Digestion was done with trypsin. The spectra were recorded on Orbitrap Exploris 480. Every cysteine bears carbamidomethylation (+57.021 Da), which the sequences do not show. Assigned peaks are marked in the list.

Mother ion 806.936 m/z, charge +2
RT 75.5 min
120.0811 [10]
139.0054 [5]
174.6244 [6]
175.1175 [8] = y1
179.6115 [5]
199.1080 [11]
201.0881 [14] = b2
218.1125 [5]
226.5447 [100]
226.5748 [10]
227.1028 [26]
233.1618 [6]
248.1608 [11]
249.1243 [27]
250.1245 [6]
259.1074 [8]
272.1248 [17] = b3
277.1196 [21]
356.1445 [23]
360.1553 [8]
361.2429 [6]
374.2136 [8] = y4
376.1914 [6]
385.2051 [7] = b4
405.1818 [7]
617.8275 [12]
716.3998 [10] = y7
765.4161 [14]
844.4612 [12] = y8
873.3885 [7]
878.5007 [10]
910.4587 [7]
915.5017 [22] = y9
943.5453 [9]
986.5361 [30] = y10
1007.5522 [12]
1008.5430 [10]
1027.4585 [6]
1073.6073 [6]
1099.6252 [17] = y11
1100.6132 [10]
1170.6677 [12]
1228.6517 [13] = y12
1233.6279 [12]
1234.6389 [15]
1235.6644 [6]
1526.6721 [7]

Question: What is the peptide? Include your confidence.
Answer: AEALELAAQTLQGAAR
Conf.: 99%
Probably mixed in: EFTPEEISAM(ox)VLTK/2 at m/z 805.90, with 248.16 -> y2, 277.12 -> b2, 361.24 -> y3, 765.42 -> y7, 878.50 -> y8, 1233.63 -> y11